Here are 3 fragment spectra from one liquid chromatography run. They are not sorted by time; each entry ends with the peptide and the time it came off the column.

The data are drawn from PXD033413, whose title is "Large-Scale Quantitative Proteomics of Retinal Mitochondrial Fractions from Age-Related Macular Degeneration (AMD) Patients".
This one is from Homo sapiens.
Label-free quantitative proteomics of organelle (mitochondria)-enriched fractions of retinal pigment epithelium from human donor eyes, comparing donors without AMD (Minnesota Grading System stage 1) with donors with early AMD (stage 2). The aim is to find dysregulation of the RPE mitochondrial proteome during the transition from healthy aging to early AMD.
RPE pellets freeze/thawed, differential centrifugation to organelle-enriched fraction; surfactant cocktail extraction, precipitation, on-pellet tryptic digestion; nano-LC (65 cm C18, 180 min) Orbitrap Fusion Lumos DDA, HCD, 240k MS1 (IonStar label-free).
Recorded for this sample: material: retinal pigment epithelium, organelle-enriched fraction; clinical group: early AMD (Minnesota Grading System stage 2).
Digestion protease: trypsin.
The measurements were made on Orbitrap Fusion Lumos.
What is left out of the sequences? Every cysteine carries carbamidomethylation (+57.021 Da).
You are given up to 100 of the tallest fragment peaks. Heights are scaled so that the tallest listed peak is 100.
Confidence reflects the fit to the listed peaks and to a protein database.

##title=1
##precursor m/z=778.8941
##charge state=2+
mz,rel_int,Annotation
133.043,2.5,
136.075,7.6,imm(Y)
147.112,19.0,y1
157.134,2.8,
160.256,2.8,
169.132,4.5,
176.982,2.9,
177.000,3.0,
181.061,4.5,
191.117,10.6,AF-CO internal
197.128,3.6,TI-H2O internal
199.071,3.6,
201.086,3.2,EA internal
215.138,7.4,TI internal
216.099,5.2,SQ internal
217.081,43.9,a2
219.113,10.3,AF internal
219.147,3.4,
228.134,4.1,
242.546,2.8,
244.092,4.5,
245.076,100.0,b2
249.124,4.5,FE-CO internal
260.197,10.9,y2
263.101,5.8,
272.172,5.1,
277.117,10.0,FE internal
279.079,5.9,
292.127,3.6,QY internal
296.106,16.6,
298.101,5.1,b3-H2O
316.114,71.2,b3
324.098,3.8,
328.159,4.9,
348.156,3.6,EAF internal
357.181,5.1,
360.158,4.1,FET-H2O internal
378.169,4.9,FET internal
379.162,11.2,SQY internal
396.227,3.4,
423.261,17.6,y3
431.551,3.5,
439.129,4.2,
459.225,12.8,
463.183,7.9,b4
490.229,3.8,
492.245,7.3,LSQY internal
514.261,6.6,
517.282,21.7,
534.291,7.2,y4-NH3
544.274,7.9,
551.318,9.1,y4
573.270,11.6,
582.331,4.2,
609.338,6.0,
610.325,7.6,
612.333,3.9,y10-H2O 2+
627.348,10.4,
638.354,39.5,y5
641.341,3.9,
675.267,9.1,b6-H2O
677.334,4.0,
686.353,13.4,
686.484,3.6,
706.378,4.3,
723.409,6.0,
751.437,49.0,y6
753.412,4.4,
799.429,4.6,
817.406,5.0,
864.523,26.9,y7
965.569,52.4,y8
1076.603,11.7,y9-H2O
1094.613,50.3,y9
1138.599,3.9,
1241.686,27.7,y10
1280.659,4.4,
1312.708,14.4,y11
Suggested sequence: DEAFETILSQYIK 0.99
Elution time: 140.0 minutes

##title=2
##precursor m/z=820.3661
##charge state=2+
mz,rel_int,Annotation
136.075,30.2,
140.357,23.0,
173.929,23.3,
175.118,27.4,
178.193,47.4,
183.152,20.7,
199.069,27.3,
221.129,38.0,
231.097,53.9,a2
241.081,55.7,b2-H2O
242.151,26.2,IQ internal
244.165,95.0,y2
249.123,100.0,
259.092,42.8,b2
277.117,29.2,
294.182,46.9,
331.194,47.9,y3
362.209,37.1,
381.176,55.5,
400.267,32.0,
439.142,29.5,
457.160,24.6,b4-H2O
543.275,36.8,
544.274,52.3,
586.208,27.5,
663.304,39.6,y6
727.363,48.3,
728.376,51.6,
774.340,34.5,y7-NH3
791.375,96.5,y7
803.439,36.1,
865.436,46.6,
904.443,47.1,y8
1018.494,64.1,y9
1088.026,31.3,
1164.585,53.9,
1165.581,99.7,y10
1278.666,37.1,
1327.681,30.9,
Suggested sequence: EEESFNIQNSMSPK 0.99
Elution time: 56.9 minutes

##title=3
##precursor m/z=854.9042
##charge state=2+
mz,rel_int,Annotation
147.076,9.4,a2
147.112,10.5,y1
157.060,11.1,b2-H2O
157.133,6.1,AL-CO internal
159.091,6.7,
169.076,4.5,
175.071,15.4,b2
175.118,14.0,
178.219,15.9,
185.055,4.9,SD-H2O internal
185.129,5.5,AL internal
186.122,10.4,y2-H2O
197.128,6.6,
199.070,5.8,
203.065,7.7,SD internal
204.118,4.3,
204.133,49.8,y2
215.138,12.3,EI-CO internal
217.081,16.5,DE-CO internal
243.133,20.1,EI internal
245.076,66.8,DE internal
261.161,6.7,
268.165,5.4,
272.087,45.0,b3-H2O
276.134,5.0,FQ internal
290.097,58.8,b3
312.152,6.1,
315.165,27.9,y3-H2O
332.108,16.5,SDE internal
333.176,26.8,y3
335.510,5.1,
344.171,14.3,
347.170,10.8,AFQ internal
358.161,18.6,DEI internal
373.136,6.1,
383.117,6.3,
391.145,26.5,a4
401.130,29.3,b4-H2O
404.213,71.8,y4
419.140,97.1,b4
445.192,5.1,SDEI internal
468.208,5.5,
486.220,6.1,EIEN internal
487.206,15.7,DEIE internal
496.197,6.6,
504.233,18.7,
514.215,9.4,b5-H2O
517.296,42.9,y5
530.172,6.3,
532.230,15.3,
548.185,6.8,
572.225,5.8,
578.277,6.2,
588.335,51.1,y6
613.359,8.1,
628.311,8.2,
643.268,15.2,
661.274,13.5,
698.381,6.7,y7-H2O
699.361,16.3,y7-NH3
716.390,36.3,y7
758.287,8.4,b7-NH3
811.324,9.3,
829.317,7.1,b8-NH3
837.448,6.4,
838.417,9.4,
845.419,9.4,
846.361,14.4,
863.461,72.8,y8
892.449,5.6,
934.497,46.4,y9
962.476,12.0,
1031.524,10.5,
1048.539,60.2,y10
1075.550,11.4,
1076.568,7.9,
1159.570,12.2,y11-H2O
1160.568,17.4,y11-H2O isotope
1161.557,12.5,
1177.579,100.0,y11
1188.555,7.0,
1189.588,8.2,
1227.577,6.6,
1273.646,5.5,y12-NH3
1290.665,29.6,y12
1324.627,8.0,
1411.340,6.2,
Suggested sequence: SSDEIENAFQALAEGK 0.99
Elution time: 117.7 minutes